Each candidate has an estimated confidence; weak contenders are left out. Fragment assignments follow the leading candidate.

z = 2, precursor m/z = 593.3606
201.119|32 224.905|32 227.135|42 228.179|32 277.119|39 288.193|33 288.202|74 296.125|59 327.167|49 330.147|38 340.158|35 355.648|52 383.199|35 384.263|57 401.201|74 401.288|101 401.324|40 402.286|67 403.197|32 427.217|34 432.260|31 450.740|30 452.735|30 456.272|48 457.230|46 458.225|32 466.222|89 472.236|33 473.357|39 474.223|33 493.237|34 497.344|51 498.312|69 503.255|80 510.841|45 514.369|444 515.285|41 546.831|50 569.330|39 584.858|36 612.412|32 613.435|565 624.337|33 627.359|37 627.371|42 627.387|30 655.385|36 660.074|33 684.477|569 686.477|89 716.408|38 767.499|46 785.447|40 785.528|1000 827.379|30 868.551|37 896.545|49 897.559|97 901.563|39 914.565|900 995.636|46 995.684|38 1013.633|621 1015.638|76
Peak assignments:
y7 785.53
y8 914.57
y9 1013.63
y6 684.48
y5 613.44
y4 514.37
y3 401.29
y2 288.20
b4 401.20
y9-18(2+) 498.31
y3-17 384.26
y4-17 497.34
y8-18 896.55
y7-18 767.50
y9-18 995.64
b8 785.45
parent-17(2+) 584.86
b4-18 383.20
ID: TAVETAVLLLR (99%)
Theoretical neutral mass: 1184.7129 Da
Intensity explained: 70%
Protein: T-complex protein 1 subunit gamma (CCT3, P49368)
Protein's organism: Homo sapiens
Observed mass: 1184.707 Da
Stretches of unproven order: T1-A2, L10-R11

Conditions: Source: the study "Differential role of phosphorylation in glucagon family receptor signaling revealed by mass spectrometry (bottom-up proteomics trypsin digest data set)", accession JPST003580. organism=Homo sapiens. Recorded for this sample: strain: FreeStyle 293-F; material: cells; treatment: GIP (1-42); dose: 1 µM; time: 10 min. The digesting enzyme was trypsin.